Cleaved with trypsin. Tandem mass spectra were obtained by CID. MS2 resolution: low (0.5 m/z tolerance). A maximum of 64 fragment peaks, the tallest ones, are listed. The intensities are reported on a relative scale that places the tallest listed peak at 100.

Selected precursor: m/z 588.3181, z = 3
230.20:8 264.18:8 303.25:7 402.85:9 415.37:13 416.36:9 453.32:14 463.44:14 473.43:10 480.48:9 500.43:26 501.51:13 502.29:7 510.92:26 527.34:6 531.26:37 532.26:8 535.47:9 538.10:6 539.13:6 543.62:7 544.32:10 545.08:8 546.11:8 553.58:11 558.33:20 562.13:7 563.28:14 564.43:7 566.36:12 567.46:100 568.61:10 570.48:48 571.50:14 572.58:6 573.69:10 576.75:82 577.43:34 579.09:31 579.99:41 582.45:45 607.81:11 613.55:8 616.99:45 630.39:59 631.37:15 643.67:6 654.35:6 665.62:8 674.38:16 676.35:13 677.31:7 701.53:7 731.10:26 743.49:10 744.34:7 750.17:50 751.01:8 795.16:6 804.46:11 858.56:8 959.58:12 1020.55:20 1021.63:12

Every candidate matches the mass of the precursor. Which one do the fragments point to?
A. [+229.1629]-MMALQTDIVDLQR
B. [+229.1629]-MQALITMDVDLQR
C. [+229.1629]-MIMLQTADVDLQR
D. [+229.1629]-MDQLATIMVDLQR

The answer is A. Matched b and y ions: 14 for A, 6 for B, 6 for C and 6 for D.

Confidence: 99%
What each peak is: 303.25 -> y2 | 453.32 -> b6++ | 480.48 -> y8++ | 510.92 -> b7++ | 531.26 -> y4 | 532.26 -> y4 isotope | 544.32 -> y9++ | 558.33 -> b8-H2O++ | 563.28 -> b3 | 567.46 -> b8++ | 582.45 -> precursor-H2O+++ | 607.81 -> b9-H2O++ | 616.99 -> b9++ | 630.39 -> y5 | 631.37 -> y5 isotope | 674.38 -> b10++ | 676.35 -> b4 | 677.31 -> b4 isotope | 731.10 -> b11++ | 743.49 -> y6 | 795.16 -> b12++ | 804.46 -> b5 | 858.56 -> y7 | 959.58 -> y8 | 1020.55 -> b7 | 1021.63 -> b7 isotope